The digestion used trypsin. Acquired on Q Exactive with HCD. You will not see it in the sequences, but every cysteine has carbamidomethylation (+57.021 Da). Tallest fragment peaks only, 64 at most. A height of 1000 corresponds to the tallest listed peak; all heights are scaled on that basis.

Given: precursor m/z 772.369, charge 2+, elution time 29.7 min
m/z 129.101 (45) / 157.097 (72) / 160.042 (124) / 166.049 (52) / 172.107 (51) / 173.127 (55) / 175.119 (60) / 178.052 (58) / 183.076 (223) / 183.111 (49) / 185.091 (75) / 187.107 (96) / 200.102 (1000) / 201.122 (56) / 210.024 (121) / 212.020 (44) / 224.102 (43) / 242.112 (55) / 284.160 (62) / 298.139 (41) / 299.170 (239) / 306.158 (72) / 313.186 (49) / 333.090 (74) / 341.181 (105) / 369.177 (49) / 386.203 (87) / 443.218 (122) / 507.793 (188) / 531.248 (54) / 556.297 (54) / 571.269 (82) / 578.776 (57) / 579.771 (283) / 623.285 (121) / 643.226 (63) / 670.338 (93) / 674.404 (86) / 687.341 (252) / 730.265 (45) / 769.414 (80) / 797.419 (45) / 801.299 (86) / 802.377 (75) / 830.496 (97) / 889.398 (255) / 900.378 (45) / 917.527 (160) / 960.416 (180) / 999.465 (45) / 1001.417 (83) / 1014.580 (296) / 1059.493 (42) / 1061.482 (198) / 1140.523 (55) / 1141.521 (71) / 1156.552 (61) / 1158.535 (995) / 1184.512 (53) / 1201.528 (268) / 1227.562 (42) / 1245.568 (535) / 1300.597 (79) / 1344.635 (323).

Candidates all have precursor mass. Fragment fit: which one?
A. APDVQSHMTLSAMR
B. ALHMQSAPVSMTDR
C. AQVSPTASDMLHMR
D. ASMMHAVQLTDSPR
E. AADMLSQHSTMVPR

C (AQVSPTASDMLHMR).

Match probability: 99%
Peak identities: 157.097 int(SP-CO); 172.107 a2; 175.119 y1; 183.076 b2-NH3; 185.091 int(SP); 187.107 int(VS); 200.102 b2; 284.160 int(VSP); 299.170 b3; 306.158 y2; 369.177 b4-NH3; 386.203 b4; 443.218 y3; 531.248 y9++; 556.297 y4; 579.771 y10++; 623.285 y11++; 687.341 y5; 889.398 y7; 1061.482 y9; 1140.523 y10-H2O; 1141.521 y10-H2O 13C; 1158.535 y10; 1227.562 y11-H2O; 1245.568 y11; 1344.635 y12
Looks chimeric with: VTTVASHTSDSDVPSGVTEVVVK, charge 3, m/z 772.07; its peaks: 201.122 b2; 674.404 y6; 830.496 y8; 917.527 y9; 999.465 b10; 1014.580 y10; 1201.528 b12; 1300.597 b13